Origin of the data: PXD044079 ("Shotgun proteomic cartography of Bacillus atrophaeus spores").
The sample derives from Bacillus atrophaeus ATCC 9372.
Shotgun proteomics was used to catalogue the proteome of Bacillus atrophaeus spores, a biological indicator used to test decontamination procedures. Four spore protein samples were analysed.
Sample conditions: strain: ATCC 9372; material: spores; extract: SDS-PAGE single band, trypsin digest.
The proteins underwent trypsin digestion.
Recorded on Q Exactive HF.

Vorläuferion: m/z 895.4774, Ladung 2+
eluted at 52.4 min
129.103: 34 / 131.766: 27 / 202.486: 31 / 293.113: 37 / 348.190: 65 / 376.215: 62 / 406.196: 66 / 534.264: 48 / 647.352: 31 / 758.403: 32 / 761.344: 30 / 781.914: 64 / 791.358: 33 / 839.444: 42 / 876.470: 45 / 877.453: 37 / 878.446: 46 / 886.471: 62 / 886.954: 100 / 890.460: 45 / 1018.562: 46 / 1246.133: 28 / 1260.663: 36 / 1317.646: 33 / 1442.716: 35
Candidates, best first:
- LNNSTELKDKLWNSK, probability 90%
Mods: none | Molecular formula: C78H128N22O26 | Cleavages seen: 6 of 14 | Protein: General stress protein (BATR1942_20825, A0ABM5M4J8) | Organism: Bacillus atrophaeus | Measured neutral mass: 1788.940 Da | Stretches of unproven order: L1-N2, N3-L7, D9-K10, N13-K15
Fragment ions: 886.954 precursor-17^2 | 348.190 y(3) | 781.914 y(13)^2 | 886.471 precursor-18^2 | 534.264 y(4) | 1018.562 y(8) | 890.460 y(7) | 129.103 y(1)-18 | 647.352 y(5)